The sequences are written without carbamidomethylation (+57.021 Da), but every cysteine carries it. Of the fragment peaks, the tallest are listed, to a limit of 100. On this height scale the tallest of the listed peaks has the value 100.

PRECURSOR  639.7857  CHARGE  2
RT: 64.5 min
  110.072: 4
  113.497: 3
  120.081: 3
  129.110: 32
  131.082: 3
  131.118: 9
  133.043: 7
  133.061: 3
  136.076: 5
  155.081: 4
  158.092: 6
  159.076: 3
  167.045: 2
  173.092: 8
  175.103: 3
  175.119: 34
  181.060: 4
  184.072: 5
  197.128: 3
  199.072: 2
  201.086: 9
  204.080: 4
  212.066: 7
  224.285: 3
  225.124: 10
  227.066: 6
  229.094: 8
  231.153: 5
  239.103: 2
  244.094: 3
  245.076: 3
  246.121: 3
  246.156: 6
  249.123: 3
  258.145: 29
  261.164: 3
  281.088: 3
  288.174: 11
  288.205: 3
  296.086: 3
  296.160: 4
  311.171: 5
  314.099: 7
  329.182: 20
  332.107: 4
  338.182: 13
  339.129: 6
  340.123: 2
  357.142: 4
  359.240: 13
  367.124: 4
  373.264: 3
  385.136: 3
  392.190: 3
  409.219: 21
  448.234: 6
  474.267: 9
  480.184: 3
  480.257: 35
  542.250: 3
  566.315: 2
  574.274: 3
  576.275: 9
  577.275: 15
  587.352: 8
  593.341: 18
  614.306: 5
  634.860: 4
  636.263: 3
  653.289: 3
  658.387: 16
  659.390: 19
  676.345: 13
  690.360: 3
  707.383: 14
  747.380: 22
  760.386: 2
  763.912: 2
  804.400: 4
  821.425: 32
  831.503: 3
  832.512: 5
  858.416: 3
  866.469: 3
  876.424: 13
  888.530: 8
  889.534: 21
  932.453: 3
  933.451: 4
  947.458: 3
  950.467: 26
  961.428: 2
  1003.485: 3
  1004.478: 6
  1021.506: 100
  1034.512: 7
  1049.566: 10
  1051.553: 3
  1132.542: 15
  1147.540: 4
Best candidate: EDSAEAVECLR
Confidence: near certain
Mass error: +0.8 ppm
Explained intensity: 17%
Bond coverage: 9 of 10
Source protein: Neuroligin-2 (NLGN2, Q8NFZ4)
Position in protein: 320-330
Ions assigned: C(cam) immonium 133.043, y1-NH3 158.092, y1 175.119, b2-H2O 227.066, b2 245.076, y2 288.205, b3-H2O 314.099, b3 332.107, b4-H2O 385.136, y3 448.234, y4 577.275, y5 676.345, y6 747.380, y7-H2O 858.416, y7 876.424, y8 947.458

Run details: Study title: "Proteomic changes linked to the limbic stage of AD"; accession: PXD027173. The sample was prepared from Homo sapiens. Experimental condition: material: brain tissue, entorhinal cortex; clinical group: Alzheimer's disease (Braak stage III-IV); extract: NAS-d3 chemical acetylation, unenriched peptides (global proteome and acetylome). Peptides were generated by digestion with trypsin. MS/MS on Q Exactive HF, fragmentation by HCD.